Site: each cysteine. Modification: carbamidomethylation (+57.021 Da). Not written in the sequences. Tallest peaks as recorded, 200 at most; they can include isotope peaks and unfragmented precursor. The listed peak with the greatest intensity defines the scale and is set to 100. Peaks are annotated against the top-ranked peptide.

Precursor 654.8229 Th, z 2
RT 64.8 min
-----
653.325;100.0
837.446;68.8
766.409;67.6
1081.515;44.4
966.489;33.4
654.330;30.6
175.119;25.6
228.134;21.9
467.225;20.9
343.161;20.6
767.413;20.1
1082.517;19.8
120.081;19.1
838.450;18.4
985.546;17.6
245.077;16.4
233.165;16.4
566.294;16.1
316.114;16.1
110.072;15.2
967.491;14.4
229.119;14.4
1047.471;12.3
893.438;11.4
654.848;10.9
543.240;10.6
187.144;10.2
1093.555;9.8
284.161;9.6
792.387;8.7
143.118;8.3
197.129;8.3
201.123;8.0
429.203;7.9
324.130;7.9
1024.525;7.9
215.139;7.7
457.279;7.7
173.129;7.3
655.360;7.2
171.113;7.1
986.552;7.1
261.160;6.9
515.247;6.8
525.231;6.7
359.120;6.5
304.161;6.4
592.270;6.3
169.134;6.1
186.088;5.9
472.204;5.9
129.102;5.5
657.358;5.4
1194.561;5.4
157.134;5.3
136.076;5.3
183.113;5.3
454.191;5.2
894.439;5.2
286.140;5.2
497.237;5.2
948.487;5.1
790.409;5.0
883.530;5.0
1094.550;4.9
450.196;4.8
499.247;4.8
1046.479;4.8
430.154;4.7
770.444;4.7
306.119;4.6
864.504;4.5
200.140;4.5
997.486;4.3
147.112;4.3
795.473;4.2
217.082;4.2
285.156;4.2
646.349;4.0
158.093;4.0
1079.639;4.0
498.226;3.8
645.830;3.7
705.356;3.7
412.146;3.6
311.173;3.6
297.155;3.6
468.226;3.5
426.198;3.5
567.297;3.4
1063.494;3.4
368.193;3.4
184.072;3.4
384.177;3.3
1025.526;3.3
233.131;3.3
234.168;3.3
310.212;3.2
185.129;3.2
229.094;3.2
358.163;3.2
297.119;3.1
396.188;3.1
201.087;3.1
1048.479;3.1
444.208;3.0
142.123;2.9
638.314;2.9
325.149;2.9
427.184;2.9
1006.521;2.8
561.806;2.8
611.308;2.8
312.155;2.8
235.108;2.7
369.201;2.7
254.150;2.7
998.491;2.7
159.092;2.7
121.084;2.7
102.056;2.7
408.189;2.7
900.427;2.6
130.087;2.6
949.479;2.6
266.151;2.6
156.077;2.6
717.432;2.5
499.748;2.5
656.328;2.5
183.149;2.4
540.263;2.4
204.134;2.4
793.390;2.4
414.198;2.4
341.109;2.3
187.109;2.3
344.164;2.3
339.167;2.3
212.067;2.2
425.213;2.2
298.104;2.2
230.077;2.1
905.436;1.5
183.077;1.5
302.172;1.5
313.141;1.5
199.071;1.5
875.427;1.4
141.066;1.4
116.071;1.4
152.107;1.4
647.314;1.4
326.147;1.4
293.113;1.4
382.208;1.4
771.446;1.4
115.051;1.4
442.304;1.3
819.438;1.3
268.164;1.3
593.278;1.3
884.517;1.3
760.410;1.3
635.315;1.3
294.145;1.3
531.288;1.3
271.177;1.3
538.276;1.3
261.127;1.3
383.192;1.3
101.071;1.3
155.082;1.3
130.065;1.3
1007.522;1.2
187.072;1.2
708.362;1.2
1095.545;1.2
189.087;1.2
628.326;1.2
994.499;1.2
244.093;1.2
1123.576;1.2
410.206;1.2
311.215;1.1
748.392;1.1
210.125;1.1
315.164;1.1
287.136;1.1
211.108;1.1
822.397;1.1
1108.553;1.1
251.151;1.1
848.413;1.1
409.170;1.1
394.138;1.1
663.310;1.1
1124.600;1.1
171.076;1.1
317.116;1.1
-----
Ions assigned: y1 175.12 | y2 304.16 | y3 467.23 | y4 566.29 | y6 766.41 | y7 837.45 | y8 966.49 | y9 1081.52 | b2 115.05 | b3 228.13 | b4 343.16 | b5 472.20 | b6 543.24 | y1-NH3 158.09 | y2-NH3 287.14 | y3-NH3 450.20 | y5-H2O 635.32 | y6-H2O 748.39 | y7-H2O 819.44 | y8-H2O 948.49 | b3-H2O 210.13 | b4-H2O 325.15 | b5-H2O 454.19 | b6-H2O 525.23 | b7-H2O 638.31 | a3 200.14 | a4 315.16 | a5 444.21 | a6 515.25 | int. GL-CO 143.12 | int. AI-CO 157.13 | int. GL 171.11 | int. IS-CO 173.13 | int. EA-H2O 183.08 | int. IS-H2O 183.11 | int. AI 185.13 | int. SV 187.11 | int. EA 201.09 | int. IS 201.12 | int. DE-CO 217.08 | int. LD 229.12 | int. DE 245.08 | int. GLD 286.14 | int. YE 293.11 | int. DEA-H2O 298.10 | int. DEA 316.11 | int. LDE 358.16 | imm E 102.06 | imm Y 136.08 | int. DEA isotope 317.12 | b4 isotope 344.16 | y3 isotope 468.23 | y4 isotope 567.30 | y6 isotope 767.41 | y7 isotope 838.45 | y8 isotope 967.49 | y9 isotope 1082.52
Call: GGLDEAISVYER [near certain]
PTMs: none
Chemical formula: C56H89N15O21
Theoretical neutral mass: 1307.6357 Da
Backbone bonds with an ion: 9 of 11
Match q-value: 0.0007
Protein match: Uncharacterized protein (EHO51_17780, A0A3G8M8U9)
Order taken from the database: I7-S8

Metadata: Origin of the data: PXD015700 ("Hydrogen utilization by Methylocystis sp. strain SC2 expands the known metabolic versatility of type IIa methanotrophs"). Derived from Methylocystis hydrogenophila. Sample conditions: strain: SC2; material: cells. Peptides were produced with trypsin as the protease. The mass spectrometer was Q Exactive.